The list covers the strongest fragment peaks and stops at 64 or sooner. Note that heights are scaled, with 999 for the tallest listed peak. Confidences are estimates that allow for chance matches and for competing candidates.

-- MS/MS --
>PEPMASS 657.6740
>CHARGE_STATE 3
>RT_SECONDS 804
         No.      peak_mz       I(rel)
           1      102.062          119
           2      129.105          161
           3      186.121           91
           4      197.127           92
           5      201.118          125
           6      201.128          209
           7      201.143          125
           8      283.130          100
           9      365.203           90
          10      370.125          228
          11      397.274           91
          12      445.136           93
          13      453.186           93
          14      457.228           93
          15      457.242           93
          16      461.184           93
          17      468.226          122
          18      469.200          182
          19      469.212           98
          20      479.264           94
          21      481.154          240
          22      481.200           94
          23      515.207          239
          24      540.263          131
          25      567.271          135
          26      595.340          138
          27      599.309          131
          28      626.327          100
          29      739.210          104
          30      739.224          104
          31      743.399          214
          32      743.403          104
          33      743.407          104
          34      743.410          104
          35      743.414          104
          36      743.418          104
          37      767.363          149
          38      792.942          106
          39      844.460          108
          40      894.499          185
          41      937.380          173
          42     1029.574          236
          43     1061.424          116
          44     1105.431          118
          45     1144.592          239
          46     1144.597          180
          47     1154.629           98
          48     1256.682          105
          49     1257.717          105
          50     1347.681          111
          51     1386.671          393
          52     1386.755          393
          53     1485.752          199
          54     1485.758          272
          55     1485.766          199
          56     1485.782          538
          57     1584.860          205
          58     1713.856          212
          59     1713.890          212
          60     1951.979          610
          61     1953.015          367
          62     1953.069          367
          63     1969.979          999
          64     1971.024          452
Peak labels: 844.460 y7, 1029.574 y9 +GK, 1144.597 y10 +D, 1257.717 y11 +I, 1386.755 y12 +E, 1485.782 y13 +V, 743.399 y13(2+), 1584.860 y14 +V, 792.942 y14(2+), 1713.890 y15 +E, 599.309 y5-H2O, 370.125 b3-NH3, 468.226 b4-H2O, 469.200 b4-NH3, 567.271 b5-H2O, 1971.024 precursor, 457.228 int EEVV
Peptide call: QEEVVEIDGKQVQQKDV
How sure: 99%
Formula: C83H139N23O32 | Mass error: +2.3 ppm | Explained intensity: 30% | Bond coverage: 8 of 16 | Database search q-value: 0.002 | From protein: Glycoprotein integral membrane protein 1 (GINM1, Q9NU53) | Residues: 133-149 | Species: Homo sapiens | Order taken from the database: Q1-E2, G9-K10, Q11-V17

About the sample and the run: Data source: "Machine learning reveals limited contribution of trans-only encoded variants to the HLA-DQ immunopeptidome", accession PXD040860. The sample derives from Homo sapiens. Sample conditions: run type: fraction series; strain: IHW09023; material: HLA-homozygous B lymphoblastoid cells; medium: RPMI with 15% fetal bovine serum and sodium pyruvate; extract: HLA-DQ-bound peptides (SPVL3 antibody affinity eluate); fraction: RP-HPLC fraction 18. No protease was used to prepare these peptides. Data acquired on TripleTOF 5600.